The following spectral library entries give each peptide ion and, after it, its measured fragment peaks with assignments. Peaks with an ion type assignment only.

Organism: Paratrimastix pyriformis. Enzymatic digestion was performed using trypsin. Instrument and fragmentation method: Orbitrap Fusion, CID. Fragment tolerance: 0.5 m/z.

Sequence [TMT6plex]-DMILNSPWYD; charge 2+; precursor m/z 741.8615
297.3 13 y2
580.1 94 y4
581.1 7 y4 isotope
589.4 29 b3
667.0 55 y5
674.3 10 a4
702.3 43 b4
703.4 6 b4 isotope
733.0 65 precursor-H2O++
781.4 22 y6
782.4 5 y6 isotope
816.4 49 b5
817.5 4 b5 isotope
894.3 14 y7
895.4 7 y7 isotope
903.5 100 b6
1186.8 72 b8
P(correct): 99%

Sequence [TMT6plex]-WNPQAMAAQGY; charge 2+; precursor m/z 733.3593
349.2 12 y3-H2O
367.2 25 y3
416.3 7 b1
421.2 4 y4-NH3
438.2 31 y4
491.3 4 y5-H2O
492.2 7 y5-NH3
509.3 42 y5
510.2 3 y5 isotope
530.3 29 b2
609.4 4 b3-H2O
640.2 31 y6
711.4 17 y7
724.4 60 precursor-H2O++
755.3 21 b4
826.5 47 b5
936.4 21 y9
957.6 100 b6
1028.7 74 b7
1050.5 7 y10
1099.7 59 b8
P(correct): 99%

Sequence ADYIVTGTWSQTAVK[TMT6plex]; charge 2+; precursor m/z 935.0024
350.2 16 b3
376.4 98 y1
377.3 25 y1 isotope
463.2 15 b4
475.3 59 y2
476.3 17 y2 isotope
546.3 39 y3
547.4 14 y3 isotope
562.3 25 b5
563.4 11 b5 isotope
645.3 10 b6-H2O
647.4 47 y4
648.5 19 y4 isotope
663.4 18 b6
703.9 15 y11++
760.6 10 y12++
775.5 28 y5
803.4 16 b8-H2O
821.4 20 b8
862.5 100 y6
863.5 64 y6 isotope
926.5 50 precursor-H2O++
989.5 20 b9-H2O
1007.5 15 b9
1048.6 46 y7
1094.6 10 b10
1149.7 19 y8
1206.8 40 y9
1307.9 55 y10
1323.7 10 b12
1376.7 10 b13-H2O
1394.7 10 b13
1406.9 11 y11
1493.9 25 b14
P(correct): 99%